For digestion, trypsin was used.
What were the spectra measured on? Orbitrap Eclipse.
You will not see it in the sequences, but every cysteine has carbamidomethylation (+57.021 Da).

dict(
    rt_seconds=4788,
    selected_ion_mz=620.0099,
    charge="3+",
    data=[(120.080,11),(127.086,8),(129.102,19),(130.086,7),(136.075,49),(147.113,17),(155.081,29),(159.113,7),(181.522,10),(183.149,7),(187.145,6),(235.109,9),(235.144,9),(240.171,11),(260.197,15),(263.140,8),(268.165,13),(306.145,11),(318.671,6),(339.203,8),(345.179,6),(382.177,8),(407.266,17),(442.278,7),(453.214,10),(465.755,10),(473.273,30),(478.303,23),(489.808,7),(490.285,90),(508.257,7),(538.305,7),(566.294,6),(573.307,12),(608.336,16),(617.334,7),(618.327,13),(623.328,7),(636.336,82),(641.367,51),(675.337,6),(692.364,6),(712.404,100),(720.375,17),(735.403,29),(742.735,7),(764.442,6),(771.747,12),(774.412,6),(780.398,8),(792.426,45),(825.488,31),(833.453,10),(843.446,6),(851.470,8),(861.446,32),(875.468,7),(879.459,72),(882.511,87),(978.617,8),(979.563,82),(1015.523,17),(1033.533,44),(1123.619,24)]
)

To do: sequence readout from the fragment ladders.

For precursor m/z 620.0099 and charge 3+: neutral mass 1857.008 Da.

Stepping through the y ions from the C-terminus, beginning from water plus a proton (19.018):
y1 147.113: +128.095 = K
y2 260.197: +113.084 = L/I
y3 407.266: +147.069 = F
y4 478.303: +71.037 = A
y5 641.367: +163.064 = Y
y6 712.404: +71.037 = A
y7 825.488: +113.084 = L/I
y8 882.511: +57.023 = G
y9 979.563: +97.052 = P
y11 1123.619: +144.056 = a gap consistent with G + S
Beyond the last y ion, up to the whole peptide (MH+): 734.40 = residues not identified by this step

Start at 1.007 (a proton) and follow the b series from the N-terminus:
b 473.273: +472.266 = residues not identified by this step
b 636.336: +163.063 = Y
b 735.403: +99.067 = V
b 792.426: +57.023 = G
b 879.459: +87.033 = S
b 1033.533: +154.074 = a gap consistent with G + P

Reading, N- to C-terminus: (472.266 Da)YVGSPGLAYAFLK (unresolved stretches are given as masses). Each L may be isoleucine.

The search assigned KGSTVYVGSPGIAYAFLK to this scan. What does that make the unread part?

KGSTV accounts for the 472.266 gap (calc. 472.265).
Calculated mass 1857.004 Da; observed 1857.008 Da.

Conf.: firm
Assignments:
| m/z | ion |
|---|---|
| 120.080 | imm. F |
| 127.086 | int. PG-CO |
| 129.102 | y1-H2O |
| 130.086 | y1-NH3 |
| 136.075 | imm. Y |
| 147.113 | y1 |
| 155.081 | int. PG |
| 235.109 | int. AY |
| 235.144 | int. VY-CO |
| 260.197 | y2 |
| 263.140 | int. VY |
| 268.165 | int. PGI |
| 306.145 | int. AYA |
| 318.671 | b6^2 |
| 339.203 | int. PGIA |
| 345.179 | int. GSTV |
| 382.177 | int. YAF |
| 407.266 | y3 |
| 453.214 | int. AYAF |
| 473.273 | b5 |
| 478.303 | y4 |
| 490.285 | y9^2 |
| 573.307 | int. PGIAYA |
| 618.327 | b6-H2O |
| 636.336 | b6 |
| 641.367 | y5 |
| 712.404 | y6 |
| 735.403 | b7 |
| 774.412 | b8-H2O |
| 792.426 | b8 |
| 825.488 | y7 |
| 861.446 | b9-H2O |
| 879.459 | b9 |
| 882.511 | y8 |
| 979.563 | y9 |
| 1015.523 | b11-H2O |
| 1033.533 | b11 |
| 1123.619 | y11 |